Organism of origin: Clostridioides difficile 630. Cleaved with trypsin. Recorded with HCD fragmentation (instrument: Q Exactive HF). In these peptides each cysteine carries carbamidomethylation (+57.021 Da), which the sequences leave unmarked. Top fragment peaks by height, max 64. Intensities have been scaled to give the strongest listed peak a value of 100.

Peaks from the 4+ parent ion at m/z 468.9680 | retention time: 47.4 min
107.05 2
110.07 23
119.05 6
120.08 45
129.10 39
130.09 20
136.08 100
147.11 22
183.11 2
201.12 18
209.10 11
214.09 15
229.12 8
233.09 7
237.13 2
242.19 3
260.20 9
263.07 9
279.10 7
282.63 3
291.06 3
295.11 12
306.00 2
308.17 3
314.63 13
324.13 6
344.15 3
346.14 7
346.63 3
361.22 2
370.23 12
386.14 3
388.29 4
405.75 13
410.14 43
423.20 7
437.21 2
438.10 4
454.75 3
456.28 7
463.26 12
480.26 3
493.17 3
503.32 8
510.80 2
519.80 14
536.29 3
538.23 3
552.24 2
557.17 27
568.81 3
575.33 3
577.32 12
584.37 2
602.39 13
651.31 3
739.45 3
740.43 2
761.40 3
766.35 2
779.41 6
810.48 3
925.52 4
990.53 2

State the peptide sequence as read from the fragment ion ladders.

With m/z 468.9680 and charge 4+, the precursor has a neutral mass of 1871.843 Da.

The y ions, taken from the C-terminus, build up from water plus a proton (19.018):
y1 147.11: +128.09 = K
y2 260.20: +113.09 = L/I
y3 388.29: +128.09 = K
y4 503.32: +115.03 = D
y5 602.39: +99.07 = V
y6 739.45: +137.06 = H
y7 810.48: +71.03 = A
Taking the last y ion from MH+ leaves 1062.37 = an unread stretch

Starting from a proton (1.007), the b series reads from the N-terminus:
b2 295.11: +294.10 = a gap that could be F + M(+15.99), or M + Y
b3 410.14: +115.03 = D
b4 557.17: +147.03 = M(+15.99)

The complement of y 810.48 lies 506.21 from b 557.17: an unread stretch

What the steps support is (294.10 Da)DM[Oxidation](506.21 Da)AHVDKLK; they leave the rest open. Leu and Ile weigh the same, so both are written L.

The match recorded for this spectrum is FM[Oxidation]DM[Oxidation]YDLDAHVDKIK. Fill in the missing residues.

FM[Oxidation] weighs 294.104, for the gap of 294.10.
YDLD weighs 506.201, for the gap of 506.21.
Calculated mass 1871.843 Da; observed 1871.843 Da.

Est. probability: 0.99
Ions assigned:
110.07,immonium H
120.08,immonium F
129.10,y1-18
130.09,y1-17
136.08,immonium Y
147.11,y1
201.12,internal DL-28
209.10,internal AH
229.12,internal DL
237.13,internal HV
242.19,y2-18
260.20,y2
263.07,internal M[Oxidation]D
279.10,internal YD
295.11,b2
308.17,internal AHV
324.13,internal DAH
344.15,internal DLD
346.14,b3-64
361.22,y6-18(2+)
370.23,y6(2+)
388.29,y3
405.75,y7(2+)
410.14,b3
423.20,internal DAHV
437.21,internal LDAH
454.75,y8-17(2+)
456.28,internal VDKI
463.26,y8(2+)
480.26,internal HVDK
493.17,b4-64
503.32,y4
510.80,y9-18(2+)
519.80,y9(2+)
557.17,b4
577.32,y10(2+)
602.39,y5
739.45,y6
810.48,y7